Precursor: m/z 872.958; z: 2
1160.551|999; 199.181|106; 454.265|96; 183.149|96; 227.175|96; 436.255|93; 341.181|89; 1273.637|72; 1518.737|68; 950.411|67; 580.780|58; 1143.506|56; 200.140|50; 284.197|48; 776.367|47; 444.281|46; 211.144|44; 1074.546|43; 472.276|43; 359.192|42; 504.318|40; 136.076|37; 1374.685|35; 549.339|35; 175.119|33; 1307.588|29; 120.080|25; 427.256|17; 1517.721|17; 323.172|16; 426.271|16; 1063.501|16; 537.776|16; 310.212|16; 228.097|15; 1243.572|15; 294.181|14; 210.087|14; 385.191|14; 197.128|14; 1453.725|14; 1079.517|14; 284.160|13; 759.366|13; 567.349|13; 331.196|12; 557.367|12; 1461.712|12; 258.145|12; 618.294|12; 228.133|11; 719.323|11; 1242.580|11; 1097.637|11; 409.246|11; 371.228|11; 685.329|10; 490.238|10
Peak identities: y1 +R at 175.119, y3 +WE at 490.238, y4 +Q at 618.294, y6 +SA at 776.367, y7 +C[Propionamide] at 950.411, y8 +L at 1063.501, y9 +P at 1160.551, y9++ at 580.780, y10 +I at 1273.637, y11 +T at 1374.685, y12 +S at 1461.712, y13 +G at 1518.737, b2 +LL at 227.175, b3 +G at 284.197, b4 +S at 371.228, b5 +T at 472.276, b5-H2O at 454.265, b6-H2O at 567.349, a2 at 199.181, a5 at 444.281, internal IP-CO at 183.149, internal IP at 211.144, internal LGS at 258.145, internal LGST at 359.192, internal PLC[Propionamide] at 385.191
What it could be: {"LLGSTIPLC[Propionamide]SAQWER": "very likely, 90%"}
Modifications: propionamide on C9; Intensity explained: 72%; Source protein: Carnitine O-palmitoyltransferase 1, liver isoform (Cpt1a, P97742); Protein positions: 296-310

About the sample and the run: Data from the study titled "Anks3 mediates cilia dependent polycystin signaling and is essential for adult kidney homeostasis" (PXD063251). Material from Mus musculus was analysed. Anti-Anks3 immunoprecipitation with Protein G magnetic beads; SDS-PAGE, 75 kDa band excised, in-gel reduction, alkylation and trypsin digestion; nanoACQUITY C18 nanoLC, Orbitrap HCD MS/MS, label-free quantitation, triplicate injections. Recorded for this sample: strain: Pkd1 flox/flox; Pax8rtTA; TetOCre; material: primary kidney cell culture; extract: anti-Anks3 immunoprecipitate, 75 kDa gel band. Protease: trypsin. Spectrometer: Q Exactive Plus.